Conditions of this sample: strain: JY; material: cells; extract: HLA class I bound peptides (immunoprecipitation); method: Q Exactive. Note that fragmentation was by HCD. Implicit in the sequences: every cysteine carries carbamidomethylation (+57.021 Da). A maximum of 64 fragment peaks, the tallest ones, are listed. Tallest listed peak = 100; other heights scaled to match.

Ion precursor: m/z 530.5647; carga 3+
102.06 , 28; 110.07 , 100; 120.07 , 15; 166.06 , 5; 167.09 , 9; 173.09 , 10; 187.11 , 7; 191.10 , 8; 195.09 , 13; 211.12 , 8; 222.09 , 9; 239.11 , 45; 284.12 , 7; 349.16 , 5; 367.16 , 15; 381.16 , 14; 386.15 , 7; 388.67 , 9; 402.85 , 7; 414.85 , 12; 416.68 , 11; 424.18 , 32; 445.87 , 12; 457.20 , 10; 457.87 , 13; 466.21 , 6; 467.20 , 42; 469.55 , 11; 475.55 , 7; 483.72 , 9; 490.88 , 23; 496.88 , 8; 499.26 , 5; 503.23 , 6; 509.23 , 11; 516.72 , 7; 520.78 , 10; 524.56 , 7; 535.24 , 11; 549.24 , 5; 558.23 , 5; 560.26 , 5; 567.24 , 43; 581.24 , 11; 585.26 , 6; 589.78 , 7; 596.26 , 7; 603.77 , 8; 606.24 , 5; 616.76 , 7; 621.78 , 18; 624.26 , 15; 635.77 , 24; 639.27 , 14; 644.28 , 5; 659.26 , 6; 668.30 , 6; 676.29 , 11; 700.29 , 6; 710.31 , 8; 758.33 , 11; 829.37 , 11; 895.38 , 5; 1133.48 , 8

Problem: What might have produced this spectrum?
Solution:
* THM(+15.99)THHAVSDHEAT (0.99)

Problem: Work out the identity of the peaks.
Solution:
ion	m/z
immonium H	110.07
b2	239.11
b10^2	567.24
y1-H2O	102.06
b11^2	635.77
y1	120.07
b5	624.26
b6^2	381.16
y7	758.33
y8	829.37
b7^2	416.68
y12^2	676.29
precursor-CH4SO^3	509.23
y2-H2O	173.09
y4	457.20
y9^2	483.72
y2	191.10
a2	211.12
y13^3	496.88
b10	1133.48
precursor-H2O^3	524.56
a5	596.26
b3	386.15
VS internal	187.11
b12^2	700.29
b8^2	466.21
y6	659.26
b5-H2O	606.24
b10-H2O^2	558.23
b5-CH4SO	560.26